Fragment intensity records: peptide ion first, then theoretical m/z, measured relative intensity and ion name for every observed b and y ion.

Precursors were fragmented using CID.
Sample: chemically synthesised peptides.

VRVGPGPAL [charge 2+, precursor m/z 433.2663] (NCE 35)
> 367.719;1000 b8(2+)
> 734.431;380 b8
> 610.356;290 y7
> 332.200;260 b7(2+)
> 566.341;220 b6
> 256.177;190 b2
> 300.192;130 y3
> 454.266;130 y5
> 412.267;110 b4
> 355.245;70 b3
> 132.102;50 y1
> 511.287;50 y6
> 203.139;40 y2
> 663.394;30 b7
> 357.213;20 y4
> 509.319;20 b5

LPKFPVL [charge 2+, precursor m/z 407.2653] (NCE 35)
> 350.723;1000 y6(2+)
> 328.223;900 y3
> 682.429;730 b6
> 341.718;700 b6(2+)
> 700.439;420 y6
> 603.386;220 y5
> 132.102;200 y1
> 292.184;170 b5(2+)
> 211.144;70 b2
> 583.360;50 b5
> 486.307;40 b4
> 231.170;30 y2
> 339.239;20 b3
> 475.292;20 y4

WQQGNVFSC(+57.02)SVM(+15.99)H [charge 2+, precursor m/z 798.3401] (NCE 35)
> 883.344;1000 y7
> 736.275;640 y6
> 1153.476;390 y10
> 1281.535;390 y11
> 641.271;290 y11(2+)
> 713.337;250 b6
> 649.243;220 y5
> 982.412;220 y8
> 1440.604;160 b12
> 315.145;150 b2
> 489.213;150 y4
> 1096.455;140 y9
> 860.405;130 b7
> 614.268;120 b5
> 705.300;100 y12(2+)
> 947.437;80 b8
> 443.204;70 b3
> 1107.468;60 b9
> 303.112;50 y2
> 402.181;40 y3
> 500.225;30 b4
> 577.242;30 y10(2+)
> 1194.500;30 b10
> 1293.568;30 b11
> 548.731;10 y9(2+)

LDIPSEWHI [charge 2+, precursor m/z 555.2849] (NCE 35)
> 768.367;1000 y6
> 441.229;330 y7(2+)
> 342.202;210 b3
> 489.738;170 b8(2+)
> 498.743;110 y8(2+)
> 881.452;90 y7
> 384.687;80 y6(2+)
> 229.118;70 b2
> 455.240;60 y3
> 526.287;50 b5
> 671.315;50 y5
> 439.255;30 b4
> 655.330;20 b6
> 978.468;20 b8

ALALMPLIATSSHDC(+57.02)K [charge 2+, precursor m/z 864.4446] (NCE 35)
> 1228.599;1000 y11
> 905.378;180 y8
> 1359.640;140 y12
> 614.803;130 y11(2+)
> 772.384;120 y14(2+)
> 834.341;110 y7
> 680.323;80 y12(2+)
> 823.511;80 b8
> 500.290;70 b5
> 733.293;60 y6
> 736.865;60 y13(2+)
> 1018.462;60 y9
> 369.250;50 b4
> 646.261;50 y5
> 710.427;50 b7
> 828.926;50 y15(2+)
> 1131.546;40 y10
> 1421.746;40 b14
> 256.166;30 b3
> 894.548;30 b9
> 995.596;30 b10
> 559.229;20 y4
> 597.343;20 b6
> 711.376;20 b14(2+)
> 1082.628;20 b11
> 1472.724;20 y13
> 422.170;10 y3
> 1169.660;10 b12

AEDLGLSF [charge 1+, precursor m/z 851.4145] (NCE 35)
> 599.304;1000 b6
> 686.336;710 b7
> 486.219;150 b5
> 536.308;80 y5
> 651.335;80 y6
> 423.224;40 y4
> 429.198;40 b4
> 316.114;30 b3

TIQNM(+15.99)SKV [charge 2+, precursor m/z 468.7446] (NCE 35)
> 722.350;1000 y6
> 410.205;835 b7(2+)
> 215.139;329 b2
> 361.679;288 y6(2+)
> 594.292;192 y5
> 418.221;137 y7(2+)
> 819.403;110 b7
> 691.308;96 b6
> 343.198;82 b3
> 333.213;55 y3
> 604.276;55 b5
> 457.241;41 b4
> 246.181;27 y2
> 480.249;14 y4

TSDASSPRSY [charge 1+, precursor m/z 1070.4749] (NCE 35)
> 767.368;1000 y7
> 522.267;70 y4
> 802.369;70 b8
> 882.395;50 y8
> 609.299;20 y5
> 696.331;20 y6
> 889.401;20 b9

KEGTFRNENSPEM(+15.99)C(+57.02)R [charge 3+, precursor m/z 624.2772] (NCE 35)
> 871.865;1000 y14(2+)
> 807.343;650 y13(2+)
> 708.280;120 y5
> 582.276;80 b10(2+)
> 482.185;60 y3
> 728.309;50 y11(2+)
> 354.644;40 y5(2+)
> 695.323;40 b12(2+)
> 778.833;40 y12(2+)
> 795.312;40 y6
> 538.760;30 b9(2+)
> 909.355;30 y7
> 241.596;20 y3(2+)
> 398.160;20 y6(2+)
> 611.228;20 y4

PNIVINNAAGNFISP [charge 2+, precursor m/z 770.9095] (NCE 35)
> 1338.716;1000 b13
> 537.340;603 b5
> 1004.480;588 y10
> 1117.564;559 y11
> 424.255;485 b4
> 705.357;368 y7
> 907.500;368 b9
> 890.437;323 y9
> 1425.749;294 b14
> 836.462;279 b8
> 651.382;250 b6
> 325.187;191 b3
> 634.320;176 y6
> 1078.564;162 b11
> 1216.632;132 y12
> 1225.632;132 b12
> 463.255;59 y4
> 964.521;44 b10
> 316.187;29 y3
> 577.298;15 y5

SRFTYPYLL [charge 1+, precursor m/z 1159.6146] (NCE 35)
> 1028.520;1000 b8
> 505.302;600 y4
> 655.320;320 b5
> 915.436;320 b7
> 492.257;150 b4
> 668.365;150 y5
> 1072.583;60 y8
> 391.209;40 b3
> 752.373;30 b6
> 769.413;20 y6
> 916.482;20 y7
> 408.249;10 y3

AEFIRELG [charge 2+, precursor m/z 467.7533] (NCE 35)
> 430.237;1000 b7(2+)
> 734.420;764 y6
> 201.087;306 b2
> 367.713;264 y6(2+)
> 587.351;208 y5
> 474.267;181 y4
> 746.383;153 b6
> 348.155;139 b3
> 373.695;56 b6(2+)
> 617.341;42 b5
> 189.123;14 y2